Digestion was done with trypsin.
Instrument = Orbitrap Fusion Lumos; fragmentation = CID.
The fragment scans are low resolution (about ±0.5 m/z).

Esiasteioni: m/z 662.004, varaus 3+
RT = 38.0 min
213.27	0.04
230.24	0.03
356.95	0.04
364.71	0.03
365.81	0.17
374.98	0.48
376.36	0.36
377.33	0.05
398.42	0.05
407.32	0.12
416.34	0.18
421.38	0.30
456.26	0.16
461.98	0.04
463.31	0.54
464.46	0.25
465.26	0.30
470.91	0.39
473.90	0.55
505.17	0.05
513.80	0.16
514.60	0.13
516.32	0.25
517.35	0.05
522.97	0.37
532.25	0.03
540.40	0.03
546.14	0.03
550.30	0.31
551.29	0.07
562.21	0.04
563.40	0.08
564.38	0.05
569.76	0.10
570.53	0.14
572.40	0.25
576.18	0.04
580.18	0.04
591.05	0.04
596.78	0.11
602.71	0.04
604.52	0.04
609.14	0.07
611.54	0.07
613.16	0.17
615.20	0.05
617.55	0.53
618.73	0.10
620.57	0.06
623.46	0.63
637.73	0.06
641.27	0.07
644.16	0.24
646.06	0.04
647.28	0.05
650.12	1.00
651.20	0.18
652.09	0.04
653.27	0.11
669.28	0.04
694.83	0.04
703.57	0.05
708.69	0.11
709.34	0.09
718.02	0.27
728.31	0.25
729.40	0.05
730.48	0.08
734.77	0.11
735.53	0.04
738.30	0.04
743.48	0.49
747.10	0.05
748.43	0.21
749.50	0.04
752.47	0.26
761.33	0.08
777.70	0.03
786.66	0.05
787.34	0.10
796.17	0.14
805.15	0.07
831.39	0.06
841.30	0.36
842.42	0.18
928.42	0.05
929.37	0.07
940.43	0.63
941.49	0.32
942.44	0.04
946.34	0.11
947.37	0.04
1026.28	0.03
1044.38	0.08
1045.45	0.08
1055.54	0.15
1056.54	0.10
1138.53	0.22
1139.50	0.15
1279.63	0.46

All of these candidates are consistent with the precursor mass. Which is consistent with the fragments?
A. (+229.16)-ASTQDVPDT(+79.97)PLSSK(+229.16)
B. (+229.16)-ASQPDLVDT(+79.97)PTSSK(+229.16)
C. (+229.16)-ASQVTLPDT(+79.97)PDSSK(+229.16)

B: (+229.16)-ASQPDLVDT(+79.97)PTSSK(+229.16).

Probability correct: 99%
Assignments: 374.98 (y5++), 376.36 (y1), 377.33 (y1 iso1), 416.34 (y6-H3PO4++), 421.38 (b6++), 463.31 (y2), 465.26 (y6++), 470.91 (b7++), 473.90 (y7-H3PO4++), 513.80 (y7-H2O++), 516.32 (b3), 517.35 (b3 iso1), 522.97 (y7++), 532.25 (y3-H2O), 550.30 (y3), 551.29 (y3 iso1), 563.40 (y8-H2O++), 569.76 (b9-H3PO4++), 572.40 (y8++), 613.16 (b4), 718.02 (b11++), 728.31 (b5), 729.40 (b5 iso1), 730.48 (y5-H2O), 734.77 (y11++), 748.43 (y5), 749.50 (y5 iso1), 752.47 (b12-H2O++), 761.33 (b12++), 831.39 (y6-H3PO4), 841.30 (b6), 929.37 (y6), 940.43 (b7), 941.49 (b7 iso1), 1044.38 (y7), 1055.54 (b8), 1056.54 (b8 iso1), 1138.53 (b9-H3PO4), 1139.50 (b9-H3PO4 iso1)